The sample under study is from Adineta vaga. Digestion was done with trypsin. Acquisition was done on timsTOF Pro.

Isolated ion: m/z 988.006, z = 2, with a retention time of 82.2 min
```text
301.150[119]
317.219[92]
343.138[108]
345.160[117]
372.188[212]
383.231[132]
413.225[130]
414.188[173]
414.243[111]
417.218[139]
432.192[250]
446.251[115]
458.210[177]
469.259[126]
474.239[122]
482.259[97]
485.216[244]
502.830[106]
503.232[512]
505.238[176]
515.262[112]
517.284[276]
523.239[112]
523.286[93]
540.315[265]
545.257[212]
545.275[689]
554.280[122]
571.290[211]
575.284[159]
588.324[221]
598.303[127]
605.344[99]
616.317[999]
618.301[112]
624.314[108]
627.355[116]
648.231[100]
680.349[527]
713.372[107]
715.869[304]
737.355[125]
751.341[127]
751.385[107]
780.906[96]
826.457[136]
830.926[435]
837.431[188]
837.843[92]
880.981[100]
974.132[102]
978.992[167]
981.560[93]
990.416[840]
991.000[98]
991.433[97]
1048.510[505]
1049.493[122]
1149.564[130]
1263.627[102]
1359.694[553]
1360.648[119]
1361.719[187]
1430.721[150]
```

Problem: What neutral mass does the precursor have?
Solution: 1973.997 Da, the result of (m/z minus 1.00728) times 2.

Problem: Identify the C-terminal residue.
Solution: R, that is, arginine.

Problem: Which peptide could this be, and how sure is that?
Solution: AMITGAAPITPDVMHFFR, 99%

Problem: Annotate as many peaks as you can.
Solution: 301.150 int TGAA; 383.231 int APIT; 417.218 b4; 469.259 y3; 474.239 b5; 517.284 a6; 545.275 b6; 575.284 y9++; 588.324 a7; 598.303 b7-H2O; 616.317 b7; 680.349 y11++; 713.372 b8; 715.869 y12++; 737.355 y5; 751.385 y13++; 826.457 b9; 978.992 prec-H2O++; 1048.510 y8; 1149.564 y9; 1359.694 y11; 1430.721 y12

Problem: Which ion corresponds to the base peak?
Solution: For m/z 616.317, the assignment is b7: the first 7 residues (AMITGAA), charge 1+.